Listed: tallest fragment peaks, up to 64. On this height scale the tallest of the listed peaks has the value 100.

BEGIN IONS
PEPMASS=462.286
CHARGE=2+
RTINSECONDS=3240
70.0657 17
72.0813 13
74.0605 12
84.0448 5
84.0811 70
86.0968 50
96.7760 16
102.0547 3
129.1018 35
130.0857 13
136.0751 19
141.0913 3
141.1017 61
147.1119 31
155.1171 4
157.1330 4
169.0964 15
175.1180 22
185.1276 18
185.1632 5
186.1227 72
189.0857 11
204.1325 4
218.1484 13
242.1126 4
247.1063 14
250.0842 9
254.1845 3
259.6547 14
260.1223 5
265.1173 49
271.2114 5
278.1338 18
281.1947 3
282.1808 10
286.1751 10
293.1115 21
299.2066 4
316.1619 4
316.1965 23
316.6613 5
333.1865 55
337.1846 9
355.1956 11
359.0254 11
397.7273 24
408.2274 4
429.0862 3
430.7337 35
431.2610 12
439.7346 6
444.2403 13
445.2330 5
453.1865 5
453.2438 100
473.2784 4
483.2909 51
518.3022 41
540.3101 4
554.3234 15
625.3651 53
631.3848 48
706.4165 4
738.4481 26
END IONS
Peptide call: K(cam)LAAPPAAK (leaning) / (cam)-KLAAPPAAK (doubtful)
Too few site-determining ions to place the modification firmly.
Neutral mass: 922.557 Da
Matched peaks, assuming the first:
imm(P)	70.0657
imm(K-NH3)	84.0811
imm(L/I)	86.0968
y1-H2O	129.1018
y1-NH3	130.0857
y1	147.1119
y2	218.1484
a2	271.2114
b2-H2O	281.1947
b2-NH3	282.1808
b2	299.2066
int. AAPP	337.1846
y5	483.2909
y6	554.3234
y7	625.3651
b7	706.4165
y8	738.4481

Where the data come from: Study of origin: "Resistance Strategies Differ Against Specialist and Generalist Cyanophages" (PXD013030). Sample conditions: organism: Synechococcus; treatment: cyanophage infection. Enzyme: trypsin. Mass spectrometer: Q Exactive. Fragmentation method: HCD.